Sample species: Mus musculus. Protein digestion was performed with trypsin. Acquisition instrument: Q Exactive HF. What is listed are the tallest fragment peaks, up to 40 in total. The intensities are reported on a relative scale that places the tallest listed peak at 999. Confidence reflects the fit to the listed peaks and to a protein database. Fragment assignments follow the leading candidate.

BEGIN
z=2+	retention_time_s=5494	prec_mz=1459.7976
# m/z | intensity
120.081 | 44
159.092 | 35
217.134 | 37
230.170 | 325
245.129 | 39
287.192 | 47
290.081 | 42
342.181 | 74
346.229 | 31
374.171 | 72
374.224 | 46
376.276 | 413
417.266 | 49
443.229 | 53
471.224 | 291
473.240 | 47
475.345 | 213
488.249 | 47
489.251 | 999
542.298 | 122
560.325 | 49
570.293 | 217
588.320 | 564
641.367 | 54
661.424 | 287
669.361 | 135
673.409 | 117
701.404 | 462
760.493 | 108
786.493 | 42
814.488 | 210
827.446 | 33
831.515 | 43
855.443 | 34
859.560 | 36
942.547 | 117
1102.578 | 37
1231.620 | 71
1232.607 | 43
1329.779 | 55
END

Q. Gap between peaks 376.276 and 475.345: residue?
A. The observed gap, 99.069, agrees with the residue mass of valine (V), 99.068.

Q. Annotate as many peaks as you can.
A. 376.276 (y1); 475.345 (y2); 661.424 (y3); 760.493 (y4); 859.560 (y5); 1329.779 (y9); 287.192 (b1); 374.224 (b2); 489.251 (b3); 588.320 (b4); 701.404 (b5); 814.488 (b6); 942.547 (b7); 1102.578 (b8); 1231.620 (b9); 346.229 (a2); 560.325 (a4); 673.409 (a5); 786.493 (a6); 217.134 (int. PF-28); 245.129 (int. PF); 290.081 (int. C(+57.02)E); 342.181 (int. PPF); 374.171 (int. PFE); 443.229 (int. TPPF); 471.224 (int. PPFE); 473.240 (int. PFEV); 570.293 (int. PPFEV); 669.361 (int. PPFEVV); 120.081 (imm. F); 159.092 (imm. W); 230.170 (intact tag)

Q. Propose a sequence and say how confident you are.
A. (+229.16)-GSDVILQC(+57.02)EISGTPPFEVVWVK(+229.16)
Estimated probability: 99%
Alternative assignments: none